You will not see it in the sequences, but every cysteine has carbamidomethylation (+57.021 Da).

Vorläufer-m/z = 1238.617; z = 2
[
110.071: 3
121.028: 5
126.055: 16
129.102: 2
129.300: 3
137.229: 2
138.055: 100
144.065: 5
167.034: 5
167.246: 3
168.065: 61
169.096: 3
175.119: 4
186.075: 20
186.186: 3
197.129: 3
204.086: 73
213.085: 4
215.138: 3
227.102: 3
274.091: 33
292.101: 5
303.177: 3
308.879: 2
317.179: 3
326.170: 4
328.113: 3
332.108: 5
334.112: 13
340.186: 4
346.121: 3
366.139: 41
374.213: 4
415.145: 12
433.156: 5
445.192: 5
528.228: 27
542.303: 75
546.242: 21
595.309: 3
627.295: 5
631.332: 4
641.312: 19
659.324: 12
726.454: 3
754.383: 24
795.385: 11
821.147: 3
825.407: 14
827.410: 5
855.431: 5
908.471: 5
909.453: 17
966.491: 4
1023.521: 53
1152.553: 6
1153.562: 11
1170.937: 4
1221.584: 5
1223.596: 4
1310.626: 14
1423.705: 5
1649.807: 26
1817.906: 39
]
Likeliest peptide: LSDETLPAPELSAEPATPDPAAGAR 0.99
Formula: C106H170N28O40
Theoretical neutral mass: 2475.2129 Da
Share of listed intensity explained: 48%
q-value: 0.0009
Taxon: Equus caballus
Precursor neutral mass: 2475.219 Da
Order not shown by the fragments: L1-E4, P7-A8, P9-E10, P15-A16, P18-D19, P20-A21, G23-A24
Peaks accounted for: 175.119 = y1 | 303.177 = y3 | 374.213 = y4 | 542.303 = y6 | 754.383 = y8 | 855.431 = y9 | 1023.521 = y11 | 1152.553 = y12 | 1223.596 = y13 | 1310.626 = y14 | 1423.705 = y15 | 1649.807 = y17 | 825.407 = y17^2 | 1817.906 = y19 | 909.453 = y19^2 | 445.192 = b4 | 546.242 = b5 | 659.324 = b6 | 827.410 = b8 | 528.228 = b5-H2O | 641.312 = b6-H2O | 631.332 = a6 | 169.096 = internal-PA | 197.129 = internal-TL-H2O | 213.085 = internal-PD | 215.138 = internal-TL | 227.102 = internal-PE | 328.113 = internal-DET-H2O | 332.108 = internal-SDE | 340.186 = internal-PEL | 346.121 = internal-DET | 433.156 = internal-SDET | 595.309 = internal-PAPELS | 627.295 = internal-PELSAE

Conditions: In terms of species, the sample is from Equus caballus. The study compares the protein composition and the site-specific N-glycosylation of four commercial pregnant mare serum gonadotropin (equine chorionic gonadotropin) products by proteomics. Each product is one run, analysed for protein identification and glycopeptides. Conditions of this sample: material: pregnant mare serum gonadotropin product; product: company D. Digestion: trypsin. Mass spectrometer: Q Exactive.